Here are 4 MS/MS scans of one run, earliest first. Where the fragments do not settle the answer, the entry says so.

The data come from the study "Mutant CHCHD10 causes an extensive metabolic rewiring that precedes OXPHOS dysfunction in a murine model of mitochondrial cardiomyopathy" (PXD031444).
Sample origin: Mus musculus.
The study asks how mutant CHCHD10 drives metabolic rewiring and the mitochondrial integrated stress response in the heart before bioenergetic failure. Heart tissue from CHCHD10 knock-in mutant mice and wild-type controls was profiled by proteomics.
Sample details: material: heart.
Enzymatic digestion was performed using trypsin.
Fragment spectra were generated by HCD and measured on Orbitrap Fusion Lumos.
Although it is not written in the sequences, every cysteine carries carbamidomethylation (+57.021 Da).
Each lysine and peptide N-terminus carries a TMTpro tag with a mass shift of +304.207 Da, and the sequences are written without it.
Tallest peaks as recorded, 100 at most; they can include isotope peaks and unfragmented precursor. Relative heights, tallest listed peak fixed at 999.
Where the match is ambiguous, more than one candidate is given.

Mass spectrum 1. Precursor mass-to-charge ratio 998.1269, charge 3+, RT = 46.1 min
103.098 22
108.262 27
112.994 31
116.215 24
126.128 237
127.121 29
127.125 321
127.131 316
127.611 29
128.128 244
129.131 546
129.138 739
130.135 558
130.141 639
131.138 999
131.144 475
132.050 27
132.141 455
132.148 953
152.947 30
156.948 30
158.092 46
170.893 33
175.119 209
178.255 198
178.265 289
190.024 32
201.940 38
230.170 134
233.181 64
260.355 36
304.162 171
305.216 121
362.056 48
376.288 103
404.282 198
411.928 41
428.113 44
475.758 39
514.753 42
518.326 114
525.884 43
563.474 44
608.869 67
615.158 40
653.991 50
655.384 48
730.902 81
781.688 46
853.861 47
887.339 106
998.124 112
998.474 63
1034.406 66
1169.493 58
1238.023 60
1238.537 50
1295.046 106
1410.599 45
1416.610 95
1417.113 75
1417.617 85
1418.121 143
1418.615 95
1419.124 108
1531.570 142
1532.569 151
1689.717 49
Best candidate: VNHKEEDSCSYFYCMEER with an M+1 precursor, probability 99%
Backbone bonds with an ion: 9 of 17 | Protein's organism: Mus musculus
Ions assigned: reporter = 126.128, reporter = 127.121, reporter = 127.125, reporter = 127.131, reporter = 128.128, reporter = 129.131, reporter = 129.138, reporter = 130.135, reporter = 130.141, reporter = 131.138, reporter = 131.144, reporter = 132.141, reporter = 132.148, y1-17 = 158.092, y1 = 175.119, y2 = 304.162, cleaved tag = 305.216, a1 = 376.288, b1 = 404.282, b2 = 518.326, b5^2+ = 608.869, b3 = 655.384, b7^2+ = 730.902, y6 = 887.339, y7 = 1034.406, y11 = 1531.570, y11 iso1 = 1532.569

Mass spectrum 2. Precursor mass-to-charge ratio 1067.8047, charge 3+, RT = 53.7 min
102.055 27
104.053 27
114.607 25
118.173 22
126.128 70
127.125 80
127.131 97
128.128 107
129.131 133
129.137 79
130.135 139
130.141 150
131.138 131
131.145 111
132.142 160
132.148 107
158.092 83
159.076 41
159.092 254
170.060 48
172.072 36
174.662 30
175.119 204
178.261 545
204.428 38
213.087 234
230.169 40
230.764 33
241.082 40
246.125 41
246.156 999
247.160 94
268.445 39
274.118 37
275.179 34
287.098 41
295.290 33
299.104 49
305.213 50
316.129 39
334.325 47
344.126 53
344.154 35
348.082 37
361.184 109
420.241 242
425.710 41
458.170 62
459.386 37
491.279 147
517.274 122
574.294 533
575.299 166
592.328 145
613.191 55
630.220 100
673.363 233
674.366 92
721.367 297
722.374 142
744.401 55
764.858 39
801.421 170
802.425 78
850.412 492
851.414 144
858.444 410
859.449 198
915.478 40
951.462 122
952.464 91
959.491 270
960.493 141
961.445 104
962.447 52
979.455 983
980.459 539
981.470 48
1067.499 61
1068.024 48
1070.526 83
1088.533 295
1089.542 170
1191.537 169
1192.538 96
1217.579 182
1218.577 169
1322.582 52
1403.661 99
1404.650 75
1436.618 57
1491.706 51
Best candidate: DATEEEPDMNGDTSWEETGGAVGGVDAR with an M+2 precursor, probability 95%
Backbone bonds with an ion: 22 of 27 | Protein's organism: Mus musculus
Ions assigned: E immonium = 102.055, M immonium = 104.053, reporter = 126.128, reporter = 127.125, reporter = 127.131, reporter = 128.128, reporter = 129.131, reporter = 129.137, reporter = 130.135, reporter = 130.141, reporter = 131.138, reporter = 131.145, reporter = 132.142, reporter = 132.148, y1-17 = 158.092, int TG = 159.076, W immonium = 159.092, int NG = 172.072, y1 = 175.119, int PD = 213.087, int SW-28 = 246.125, y2 = 246.156, y2 iso1 = 247.160, int SW = 274.118, int NGD = 287.098, cleaved tag = 305.213, int WE = 316.129, int PDM = 344.126, y3-17 = 344.154, y3 = 361.184, b1 = 420.241, int PDMN = 458.170, b2 = 491.279, y5 = 517.274, y6 = 574.294, y6 iso1 = 575.299, b3 = 592.328, int PDMNGD = 630.220, y7 = 673.363, y7 iso1 = 674.366, b4 = 721.367, b4 iso1 = 722.374, y8 = 744.401, y9 = 801.421, y9 iso1 = 802.425, b5 = 850.412, b5 iso1 = 851.414, y10 = 858.444, y10 iso1 = 859.449, a6 = 951.462, a6 iso1 = 952.464, y11 = 959.491, y11 iso1 = 960.493, b6-18 = 961.445, b6-18 iso1 = 962.447, b6 = 979.455, b6 iso1 = 980.459, b6 iso2 = 981.470, y12-18 = 1070.526, y12 = 1088.533, y12 iso1 = 1089.542, b8 = 1191.537, b8 iso1 = 1192.538, y13 = 1217.579, y13 iso1 = 1218.577, b9 = 1322.582, y14 = 1403.661, b10 = 1436.618

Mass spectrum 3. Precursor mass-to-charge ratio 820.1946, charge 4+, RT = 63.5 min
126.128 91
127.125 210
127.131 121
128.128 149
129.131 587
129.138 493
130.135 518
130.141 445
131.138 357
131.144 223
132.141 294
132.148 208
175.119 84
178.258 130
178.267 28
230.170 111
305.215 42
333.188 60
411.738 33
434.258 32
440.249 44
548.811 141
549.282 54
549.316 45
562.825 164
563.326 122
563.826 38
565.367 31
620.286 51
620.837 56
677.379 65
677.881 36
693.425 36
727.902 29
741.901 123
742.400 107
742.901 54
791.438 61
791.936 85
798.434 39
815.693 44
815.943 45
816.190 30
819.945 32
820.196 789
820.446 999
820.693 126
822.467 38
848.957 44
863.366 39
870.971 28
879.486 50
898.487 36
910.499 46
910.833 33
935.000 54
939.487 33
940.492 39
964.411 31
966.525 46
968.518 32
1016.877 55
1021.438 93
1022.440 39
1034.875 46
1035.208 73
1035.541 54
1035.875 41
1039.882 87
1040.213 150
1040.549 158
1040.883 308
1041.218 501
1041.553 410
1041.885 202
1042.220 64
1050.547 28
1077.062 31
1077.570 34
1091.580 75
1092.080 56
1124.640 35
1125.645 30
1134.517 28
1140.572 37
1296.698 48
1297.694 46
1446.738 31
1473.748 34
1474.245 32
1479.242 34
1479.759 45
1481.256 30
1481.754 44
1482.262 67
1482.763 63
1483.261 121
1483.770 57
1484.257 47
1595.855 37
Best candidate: EDKDGSLEVTGQLGDVMKESAR with an M+1 precursor, probability 99%
Backbone bonds with an ion: 11 of 21 | Protein's organism: Mus musculus
Ions assigned: reporter = 126.128, reporter = 127.125, reporter = 127.131, reporter = 128.128, reporter = 129.131, reporter = 129.138, reporter = 130.135, reporter = 130.141, reporter = 131.138, reporter = 131.144, reporter = 132.141, reporter = 132.148, y1 = 175.119, cleaved tag = 305.215, y3 = 333.188, b1 = 434.258, b4^2+ = 548.811, b2 = 549.282, b4^2+ iso1 = 549.316, y7^2+ = 562.825, y7^2+ iso1 = 563.326, y7^2+ iso2 = 563.826, b6^2+ = 620.837, b7^2+ = 677.379, b7^2+ iso1 = 677.881, b8^2+ = 741.901, b8^2+ iso1 = 742.400, b8^2+ iso2 = 742.901, b9^2+ = 791.438, b9^2+ iso1 = 791.936, prec-17^4+ = 815.693, prec-17^4+ iso1 = 815.943, prec-17^4+ iso2 = 816.190, prec^4+ = 819.945, prec^4+ iso1 = 820.196, prec^4+ iso2 = 820.446, prec^4+ iso3 = 820.693, b15^2+ = 1077.062, b15^2+ iso1 = 1077.570, y7 = 1124.640, y7 iso1 = 1125.645, y9 = 1296.698, y9 iso1 = 1297.694

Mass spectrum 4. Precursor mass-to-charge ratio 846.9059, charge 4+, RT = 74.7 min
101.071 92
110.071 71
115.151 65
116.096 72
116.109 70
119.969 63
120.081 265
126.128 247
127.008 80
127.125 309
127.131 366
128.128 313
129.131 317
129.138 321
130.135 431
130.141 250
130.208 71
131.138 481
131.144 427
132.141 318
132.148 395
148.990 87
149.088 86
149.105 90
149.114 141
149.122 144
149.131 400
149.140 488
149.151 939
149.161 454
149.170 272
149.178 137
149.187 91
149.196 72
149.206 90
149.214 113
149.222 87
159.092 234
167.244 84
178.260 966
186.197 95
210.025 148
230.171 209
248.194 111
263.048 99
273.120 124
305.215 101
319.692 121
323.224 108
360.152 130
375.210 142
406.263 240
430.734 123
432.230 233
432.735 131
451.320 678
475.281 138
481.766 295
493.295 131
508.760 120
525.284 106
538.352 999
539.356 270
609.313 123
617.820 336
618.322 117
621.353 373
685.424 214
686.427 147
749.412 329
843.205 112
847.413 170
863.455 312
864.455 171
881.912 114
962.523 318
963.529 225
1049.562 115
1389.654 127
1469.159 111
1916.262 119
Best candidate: TSQQNVSNASEGSTWNPFDDDNFSK with an M+1 precursor, probability 80%; else TSQQNVSNASEGSTWNPFDDDN(+0.98)FSK, probability 5%
A deamidated peptide is hard to tell from a heavier isotope of the unmodified one.
Protein's organism: Mus musculus
Ions assigned for the leading candidate: Q immonium = 101.071, F immonium = 120.081, reporter = 126.128, reporter = 127.125, reporter = 127.131, reporter = 128.128, reporter = 129.131, reporter = 129.138, reporter = 130.135, reporter = 130.141, reporter = 131.138, reporter = 131.144, reporter = 132.141, reporter = 132.148, W immonium = 159.092, int SNA = 273.120, cleaved tag = 305.215, int SNAS = 360.152, b1 = 406.263, y1 = 451.320, b2-18 = 475.281, b2 = 493.295, y2 = 538.352, y2 iso1 = 539.356, b3 = 621.353, y3 = 685.424, y3 iso1 = 686.427, b4 = 749.412, b5 = 863.455, b5 iso1 = 864.455, b6 = 962.523, b6 iso1 = 963.529, b7 = 1049.562